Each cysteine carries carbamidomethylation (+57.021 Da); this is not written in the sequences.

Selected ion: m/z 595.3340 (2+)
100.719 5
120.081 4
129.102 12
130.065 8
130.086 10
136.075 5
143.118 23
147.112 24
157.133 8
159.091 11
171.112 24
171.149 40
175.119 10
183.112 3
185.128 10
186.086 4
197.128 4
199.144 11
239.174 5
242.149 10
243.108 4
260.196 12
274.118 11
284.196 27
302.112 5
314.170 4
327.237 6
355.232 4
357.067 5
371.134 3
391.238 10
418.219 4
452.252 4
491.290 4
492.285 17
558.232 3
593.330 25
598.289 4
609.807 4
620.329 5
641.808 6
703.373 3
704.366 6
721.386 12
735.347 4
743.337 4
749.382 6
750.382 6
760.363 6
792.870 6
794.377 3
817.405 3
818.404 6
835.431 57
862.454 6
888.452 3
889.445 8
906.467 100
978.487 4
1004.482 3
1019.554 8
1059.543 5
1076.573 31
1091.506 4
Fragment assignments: y1-H2O (129.102); y1-NH3 (130.086); a2 (143.118); y1 (147.112); int(IA-CO) (157.133); b2 (171.112); int(IA) (185.128); int(AN) (186.086); int(GIA) (242.149); int(NQ) (243.108); y2 (260.196); b3 (284.196); a4 (327.237); b4 (355.232); y3 (391.238); y7++ (418.219); b5-NH3 (452.252); y4 (492.285); y5 (593.330); y6-H2O (703.373); y6-NH3 (704.366); y6 (721.386); y7-NH3 (818.404); y7 (835.431); y8-H2O (888.452); y8-NH3 (889.445); y8 (906.467); y9 (1019.554); y10-NH3 (1059.543); y10 (1076.573)
Candidate sequences: {"LGIANQTTMLK": "near certain"}
Formula: C51H92N14O16S
Precursor error: -0.2 ppm
Backbone bonds with an ion: 10 of 10
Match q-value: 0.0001
From protein: 4-hydroxy-3-methylbut-2-enyl diphosphate reductase (AXG93_4874s1370, A0A176WHG2)
Protein positions: 321-331
Neutral mass: 1188.653 Da
Stretches of unproven order: none

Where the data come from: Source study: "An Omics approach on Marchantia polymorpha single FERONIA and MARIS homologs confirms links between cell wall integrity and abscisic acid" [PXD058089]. Source species: Marchantia polymorpha. The sample was digested using trypsin. Note that the data were acquired on Q Exactive Plus with HCD fragmentation.